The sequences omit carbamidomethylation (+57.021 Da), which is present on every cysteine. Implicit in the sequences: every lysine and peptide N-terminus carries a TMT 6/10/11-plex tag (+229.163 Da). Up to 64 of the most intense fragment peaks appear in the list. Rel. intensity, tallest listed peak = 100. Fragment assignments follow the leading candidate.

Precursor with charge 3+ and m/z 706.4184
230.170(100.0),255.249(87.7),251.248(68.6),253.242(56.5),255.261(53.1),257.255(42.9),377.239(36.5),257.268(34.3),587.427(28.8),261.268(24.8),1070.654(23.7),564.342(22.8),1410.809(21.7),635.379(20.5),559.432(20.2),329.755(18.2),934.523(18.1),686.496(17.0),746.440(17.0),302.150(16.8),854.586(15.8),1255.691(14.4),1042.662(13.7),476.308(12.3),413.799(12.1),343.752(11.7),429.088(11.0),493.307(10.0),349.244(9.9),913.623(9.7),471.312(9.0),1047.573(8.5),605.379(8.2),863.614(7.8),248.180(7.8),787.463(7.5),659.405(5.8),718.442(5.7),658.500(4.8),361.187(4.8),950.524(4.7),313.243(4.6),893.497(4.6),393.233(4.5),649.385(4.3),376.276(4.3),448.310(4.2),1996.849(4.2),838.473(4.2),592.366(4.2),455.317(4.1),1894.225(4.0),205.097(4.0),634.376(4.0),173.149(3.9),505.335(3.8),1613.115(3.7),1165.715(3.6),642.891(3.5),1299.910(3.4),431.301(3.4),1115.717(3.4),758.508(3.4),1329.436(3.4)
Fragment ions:
205.10	y1
230.17	intact tag
302.15	y2
343.75	b2^2
471.31	b5^2
559.43	a1
587.43	b1
658.50	a2
659.41	y3
686.50	b2
854.59	b4
893.50	y5
950.52	y6
1042.66	a6
1047.57	y7
1070.65	b6
Matches:
- KVPASEPGSFKPW [0.98]
PTMs: only the fixed ones | Molecular formula: C92[13C]12H160N19[15N]3O24 | Calculated mass: 2116.2289 Da | Precursor mass error: +2.1 ppm | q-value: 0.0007 | Observed mass: 2116.233 Da

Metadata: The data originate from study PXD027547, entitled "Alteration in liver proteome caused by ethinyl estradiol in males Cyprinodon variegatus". Sample organism: Cyprinodon variegatus. Sample details: run type: fraction series; material: liver; sex: male; TMT mix: 5 ethinyl estradiol 100 ng/L pools and 5 solvent control (DMSO) pools; time: 7 days exposure. The protease here was trypsin. Instrument: LTQ Orbitrap Elite.